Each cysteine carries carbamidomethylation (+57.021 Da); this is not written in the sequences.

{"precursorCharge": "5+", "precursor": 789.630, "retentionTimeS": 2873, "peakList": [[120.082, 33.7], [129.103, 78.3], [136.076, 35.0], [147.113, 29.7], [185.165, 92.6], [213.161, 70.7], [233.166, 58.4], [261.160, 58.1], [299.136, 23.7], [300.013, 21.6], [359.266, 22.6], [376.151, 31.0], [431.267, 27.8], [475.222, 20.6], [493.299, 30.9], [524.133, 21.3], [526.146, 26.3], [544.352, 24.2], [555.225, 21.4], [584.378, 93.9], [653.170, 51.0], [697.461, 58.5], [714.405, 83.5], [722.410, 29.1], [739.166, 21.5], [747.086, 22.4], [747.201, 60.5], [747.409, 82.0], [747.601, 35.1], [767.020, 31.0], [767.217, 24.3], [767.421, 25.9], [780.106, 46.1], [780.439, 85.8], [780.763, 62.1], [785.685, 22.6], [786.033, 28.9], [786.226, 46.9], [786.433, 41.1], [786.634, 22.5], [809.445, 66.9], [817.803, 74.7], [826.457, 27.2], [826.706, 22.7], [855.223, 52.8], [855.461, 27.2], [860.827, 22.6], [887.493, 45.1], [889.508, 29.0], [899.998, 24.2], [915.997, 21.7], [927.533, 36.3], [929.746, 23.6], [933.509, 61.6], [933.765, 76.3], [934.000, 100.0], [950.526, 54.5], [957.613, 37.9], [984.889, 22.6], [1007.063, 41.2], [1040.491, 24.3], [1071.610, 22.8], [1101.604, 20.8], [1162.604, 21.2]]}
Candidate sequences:
* IVADKDYSVTAN[+0.9840]SKIVVVTAGVRQQEGESRLNLVQR: speculative, 20%
* IVADKDYSVTANSKIVVVTAGVRQ[+0.9840]QEGESRLNLVQR: speculative, 10%
* IVADKDYSVTANSKIVVVTAGVRQQ[+0.9840]EGESRLNLVQR: speculative, 10%
* IVADKDYSVTANSKIVVVTAGVRQQEGESRLNLVQR picked at isotope +1: speculative, 5%
* something unlisted: tentative, 55%
Observed mass: 3943.114 Da
Fragment assignments for the leading candidate: a2 (185.165), y21 3+ iso1 (780.439), y22 3+ (817.803), b2 (213.161), y34 5+ (747.201), precursor-NH3 5+ (786.226), y21 3+ (780.106), precursor-NH3 5+ iso1 (786.433), Y immonium (136.076), y35 5+ (767.020), y8 2+ (493.299), y24 3+ (889.508), precursor-H2O 5+ (786.033), y35 5+ iso2 (767.421), y35 5+ iso1 (767.217), precursor-NH3 5+ iso2 (786.634), y20 3+ (747.086), y30 3+ (1101.604)

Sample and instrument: The sample under study is from Homo sapiens. The protease used was trypsin. Fragmentation method: HCD.